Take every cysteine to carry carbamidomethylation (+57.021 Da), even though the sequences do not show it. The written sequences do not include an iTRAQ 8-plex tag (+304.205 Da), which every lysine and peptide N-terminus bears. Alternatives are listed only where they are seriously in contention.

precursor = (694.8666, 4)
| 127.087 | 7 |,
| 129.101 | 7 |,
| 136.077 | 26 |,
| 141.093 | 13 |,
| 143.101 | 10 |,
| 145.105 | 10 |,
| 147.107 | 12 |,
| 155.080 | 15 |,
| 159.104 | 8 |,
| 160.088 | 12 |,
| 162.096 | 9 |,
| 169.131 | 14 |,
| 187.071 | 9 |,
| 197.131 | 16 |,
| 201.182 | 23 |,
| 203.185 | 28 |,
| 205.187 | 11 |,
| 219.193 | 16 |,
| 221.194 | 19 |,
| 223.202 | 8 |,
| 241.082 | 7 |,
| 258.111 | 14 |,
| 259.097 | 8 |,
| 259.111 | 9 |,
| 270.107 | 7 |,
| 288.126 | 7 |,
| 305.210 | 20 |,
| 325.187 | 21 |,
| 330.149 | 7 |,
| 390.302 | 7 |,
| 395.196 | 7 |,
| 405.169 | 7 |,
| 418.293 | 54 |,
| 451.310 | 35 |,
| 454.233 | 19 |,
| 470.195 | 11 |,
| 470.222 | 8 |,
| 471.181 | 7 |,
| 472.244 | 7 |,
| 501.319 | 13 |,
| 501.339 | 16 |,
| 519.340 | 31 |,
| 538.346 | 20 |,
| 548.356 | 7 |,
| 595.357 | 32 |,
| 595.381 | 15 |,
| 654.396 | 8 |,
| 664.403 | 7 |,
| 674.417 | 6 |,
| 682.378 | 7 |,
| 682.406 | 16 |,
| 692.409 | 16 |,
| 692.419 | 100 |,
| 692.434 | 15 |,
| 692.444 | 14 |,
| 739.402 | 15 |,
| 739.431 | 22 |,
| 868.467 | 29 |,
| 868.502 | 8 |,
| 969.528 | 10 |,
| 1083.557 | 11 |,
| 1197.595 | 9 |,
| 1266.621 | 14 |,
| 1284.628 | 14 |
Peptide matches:
  ITYGETGGNSPVQEFTVPGSK (0.99)
PTMs: only the fixed ones
Theoretical neutral mass: 2775.4540 Da
Mass error: -6.0 ppm
Organism: Mus musculus
Measured neutral mass: 2775.437 Da
Residues the ladder does not order: T6-G8, P11-V17, P18-G19
What each peak is:
| 127.087 | 7 | <internal PG-CO>,
| 129.101 | 7 | <?>,
| 136.077 | 26 | <imm. Y>,
| 141.093 | 13 | <?>,
| 143.101 | 10 | <?>,
| 145.105 | 10 | <?>,
| 147.107 | 12 | <?>,
| 155.080 | 15 | <internal PG>,
| 159.104 | 8 | <?>,
| 160.088 | 12 | <?>,
| 162.096 | 9 | <?>,
| 169.131 | 14 | <?>,
| 187.071 | 9 | <internal GE>,
| 197.131 | 16 | <?>,
| 201.182 | 23 | <?>,
| 203.185 | 28 | <?>,
| 205.187 | 11 | <?>,
| 219.193 | 16 | <?>,
| 221.194 | 19 | <?>,
| 223.202 | 8 | <?>,
| 241.082 | 7 | <?>,
| 258.111 | 14 | <?>,
| 259.097 | 8 | <?>,
| 259.111 | 9 | <?>,
| 270.107 | 7 | <?>,
| 288.126 | 7 | <?>,
| 305.210 | 20 | <whole tag>,
| 325.187 | 21 | <internal PVQ>,
| 330.149 | 7 | <?>,
| 390.302 | 7 | <a_1>,
| 395.196 | 7 | <?>,
| 405.169 | 7 | <?>,
| 418.293 | 54 | <b_1>,
| 451.310 | 35 | <y_1>,
| 454.233 | 19 | <?>,
| 470.195 | 11 | <?>,
| 470.222 | 8 | <?>,
| 471.181 | 7 | <?>,
| 472.244 | 7 | <?>,
| 501.319 | 13 | <?>,
| 501.339 | 16 | <?>,
| 519.340 | 31 | <b_2>,
| 538.346 | 20 | <y_2>,
| 548.356 | 7 | <?>,
| 595.357 | 32 | <?>,
| 595.381 | 15 | <?>,
| 654.396 | 8 | <?>,
| 664.403 | 7 | <b_3-H2O>,
| 674.417 | 6 | <y_4-H2O>,
| 682.378 | 7 | <?>,
| 682.406 | 16 | <b_3>,
| 692.409 | 16 | <?>,
| 692.419 | 100 | <y_4>,
| 692.434 | 15 | <?>,
| 692.444 | 14 | <?>,
| 739.402 | 15 | <?>,
| 739.431 | 22 | <b_4>,
| 868.467 | 29 | <b_5>,
| 868.502 | 8 | <?>,
| 969.528 | 10 | <?>,
| 1083.557 | 11 | <b_8>,
| 1197.595 | 9 | <b_9>,
| 1266.621 | 14 | <b_10-H2O>,
| 1284.628 | 14 | <b_10>

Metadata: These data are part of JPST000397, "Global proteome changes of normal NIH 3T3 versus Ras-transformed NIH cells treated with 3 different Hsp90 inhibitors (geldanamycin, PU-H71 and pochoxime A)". This sample is of Mus musculus origin. Conditions of this sample: material: cultured fibroblast cells; time: 24 h treatment; medium: DMEM with 10% fetal bovine serum; mixed in run: normal NIH-3T3 and Ras-transformed NIH-3T3 cells treated with vehicle (DMSO), geldanamycin, PU-H71 or pochoxime A. Digestion of the proteins employed trypsin. Instrument = TripleTOF 5600.